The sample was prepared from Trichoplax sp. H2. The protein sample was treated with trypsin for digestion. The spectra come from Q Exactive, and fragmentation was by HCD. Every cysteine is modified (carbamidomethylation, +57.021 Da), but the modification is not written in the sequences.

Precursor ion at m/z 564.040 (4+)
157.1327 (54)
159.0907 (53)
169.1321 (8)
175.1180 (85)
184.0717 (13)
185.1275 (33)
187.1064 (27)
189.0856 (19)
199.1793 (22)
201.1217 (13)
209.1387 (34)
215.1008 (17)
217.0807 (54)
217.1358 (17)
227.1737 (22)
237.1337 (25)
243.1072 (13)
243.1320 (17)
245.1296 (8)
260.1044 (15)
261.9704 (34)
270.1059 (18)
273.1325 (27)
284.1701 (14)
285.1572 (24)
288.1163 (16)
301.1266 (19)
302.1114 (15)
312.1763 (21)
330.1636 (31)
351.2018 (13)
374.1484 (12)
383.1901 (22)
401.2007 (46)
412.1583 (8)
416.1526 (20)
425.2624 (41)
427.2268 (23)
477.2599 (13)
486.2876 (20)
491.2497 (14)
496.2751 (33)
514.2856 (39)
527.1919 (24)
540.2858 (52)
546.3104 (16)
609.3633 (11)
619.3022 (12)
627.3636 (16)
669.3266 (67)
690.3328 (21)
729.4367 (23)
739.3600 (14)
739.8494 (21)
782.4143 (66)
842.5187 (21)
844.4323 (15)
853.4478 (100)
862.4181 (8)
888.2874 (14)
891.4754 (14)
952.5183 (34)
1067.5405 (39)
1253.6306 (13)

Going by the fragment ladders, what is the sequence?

The precursor ion (m/z 564.040, charge 4+) has a neutral mass of 2252.131 Da.

The y ladder begins at 19.018 (water plus a proton) and is read from the C-terminus:
y1 175.1180: +156.1002 = R
y2 312.1763: +137.0583 = H
y3 425.2624: +113.0861 = L/I
y4 540.2858: +115.0234 = D
y5 669.3266: +129.0408 = E
y6 782.4143: +113.0877 = L/I
y7 853.4478: +71.0335 = A
y8 952.5183: +99.0705 = V
y9 1067.5405: +115.0222 = D
y10 1253.6306: +186.0901 = W
Difference between MH+ and the last y ion: 999.51 = a gap that this step does not resolve

b ions in order from the N-terminus, measured from a proton (1.007):
b2 185.1275: +184.1202 = possibly A + L/I
b4 401.2007: +216.0732 = possibly D + T, or E + S
b5 514.2856: +113.0849 = L/I
b6 627.3636: +113.0780 = L/I

The complement of y 1253.6306 lies 373.15 from b 627.3636: a gap that this step does not resolve

Partial sequence: [184.1202 Da][216.0732 Da]LL[373.15 Da]WDVALEDLHR. L is written for L/I.

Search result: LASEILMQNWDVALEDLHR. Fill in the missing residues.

- LA: calculated 184.121, observed 184.1202
- SE: calculated 216.075, observed 216.0732
- MQN: calculated 373.142, observed 373.15
Total: 2252.126 Da calculated, 2252.131 Da from the precursor.

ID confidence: firm
Matched peaks: {"157.1327": "a2", "159.0907": "Imm-W", "175.1180": "y1", "185.1275": "b2", "187.1064": "int(DV-28)", "189.0856": "int(SE-28)", "199.1793": "int(IL-28)", "215.1008": "int(DV)", "217.0807": "int(SE)", "217.1358": "int(LM-28)", "227.1737": "int(IL)", "243.1072": "int(QN)", "243.1320": "int(EI)", "245.1296": "int(LM)", "260.1044": "int(MQ)", "270.1059": "int(ASE-18)", "273.1325": "int(NW-28)", "285.1572": "y7^3", "288.1163": "int(ASE)", "301.1266": "int(NW)", "302.1114": "int(WD)", "312.1763": "y2", "330.1636": "int(SEI)", "374.1484": "int(MQN)", "383.1901": "b4-18", "401.2007": "b4", "416.1526": "int(NWD)", "425.2624": "y3", "427.2268": "y7^2", "486.2876": "a5", "496.2751": "b5-18", "514.2856": "b5", "540.2858": "y4", "609.3633": "b6-18", "627.3636": "b6", "669.3266": "y5", "690.3328": "y17^3", "739.3600": "y12-18^2", "739.8494": "y12-17^2", "782.4143": "y6", "853.4478": "y7", "952.5183": "y8", "1067.5405": "y9", "1253.6306": "y10"}